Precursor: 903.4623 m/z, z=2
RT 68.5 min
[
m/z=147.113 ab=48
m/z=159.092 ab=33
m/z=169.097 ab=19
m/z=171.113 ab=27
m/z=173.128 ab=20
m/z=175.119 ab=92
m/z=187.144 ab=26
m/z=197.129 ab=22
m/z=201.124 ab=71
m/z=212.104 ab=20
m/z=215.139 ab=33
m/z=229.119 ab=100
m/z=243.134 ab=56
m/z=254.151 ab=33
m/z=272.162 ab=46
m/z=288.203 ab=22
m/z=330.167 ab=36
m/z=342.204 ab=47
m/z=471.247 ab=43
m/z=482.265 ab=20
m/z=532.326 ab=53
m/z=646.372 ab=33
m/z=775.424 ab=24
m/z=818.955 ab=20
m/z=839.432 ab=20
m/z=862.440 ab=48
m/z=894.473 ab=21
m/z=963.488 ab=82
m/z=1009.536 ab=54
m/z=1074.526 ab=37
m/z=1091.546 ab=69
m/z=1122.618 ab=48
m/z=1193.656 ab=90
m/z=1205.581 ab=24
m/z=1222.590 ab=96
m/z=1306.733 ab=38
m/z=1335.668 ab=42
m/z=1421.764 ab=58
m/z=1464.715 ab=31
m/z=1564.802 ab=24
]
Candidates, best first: {"DLIELMQTSENPFIR": 0.99}
PTMs: none
Molecular formula: C79H128N20O26S
Calculated monoisotopic mass: 1804.9029 Da
Precursor error: +3.9 ppm
Intensity explained: 59%
Bonds covered: 12 of 14
Annotation:
175.119	y1
288.203	y2
532.326	y4
646.372	y5
775.424	y6
862.440	y7
963.488	y8
1091.546	y9
1222.590	y10
1335.668	y11
1464.715	y12
229.119	b2
342.204	b3
471.247	b4
1074.526	y9-NH3
1205.581	y10-NH3
201.124	a2
212.104	internal NP
215.139	internal IE-CO
243.134	internal IE

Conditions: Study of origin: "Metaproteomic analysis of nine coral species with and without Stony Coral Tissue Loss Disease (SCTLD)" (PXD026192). Sample details: organism: Pseudodiploria strigosa; material: coral nubbin (tissue with skeleton). Digestion was done with trypsin. MS used: Orbitrap Fusion Lumos.